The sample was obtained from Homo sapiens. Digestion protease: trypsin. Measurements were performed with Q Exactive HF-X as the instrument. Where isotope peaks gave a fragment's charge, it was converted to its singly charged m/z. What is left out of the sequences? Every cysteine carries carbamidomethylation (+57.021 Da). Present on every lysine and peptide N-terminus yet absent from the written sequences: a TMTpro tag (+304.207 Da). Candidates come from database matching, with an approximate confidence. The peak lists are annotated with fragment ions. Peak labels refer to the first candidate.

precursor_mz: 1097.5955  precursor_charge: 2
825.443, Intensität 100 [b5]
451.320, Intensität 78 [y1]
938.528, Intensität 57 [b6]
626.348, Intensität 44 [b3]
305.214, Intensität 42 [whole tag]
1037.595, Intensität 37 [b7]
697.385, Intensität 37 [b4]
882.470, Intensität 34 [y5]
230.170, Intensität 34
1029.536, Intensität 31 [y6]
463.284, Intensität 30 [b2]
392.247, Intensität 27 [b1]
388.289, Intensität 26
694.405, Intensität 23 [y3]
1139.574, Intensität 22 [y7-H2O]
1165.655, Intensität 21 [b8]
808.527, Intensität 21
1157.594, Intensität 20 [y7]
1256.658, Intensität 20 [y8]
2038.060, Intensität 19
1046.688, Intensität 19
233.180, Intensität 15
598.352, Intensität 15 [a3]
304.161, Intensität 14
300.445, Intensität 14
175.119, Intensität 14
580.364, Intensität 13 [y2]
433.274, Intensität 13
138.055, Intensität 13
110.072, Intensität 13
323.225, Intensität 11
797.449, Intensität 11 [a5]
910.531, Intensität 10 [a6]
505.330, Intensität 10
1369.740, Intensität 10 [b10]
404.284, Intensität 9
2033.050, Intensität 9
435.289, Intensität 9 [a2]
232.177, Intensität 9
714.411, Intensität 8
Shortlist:
1. SAYAQIVQFGMNEK 99%
Modified residues: only the fixed ones
Elemental formula: C86[13C]14H158N20[15N]4O28S
Explained intensity: 72%
Species: Homo sapiens
Termini: one end was not made by the enzyme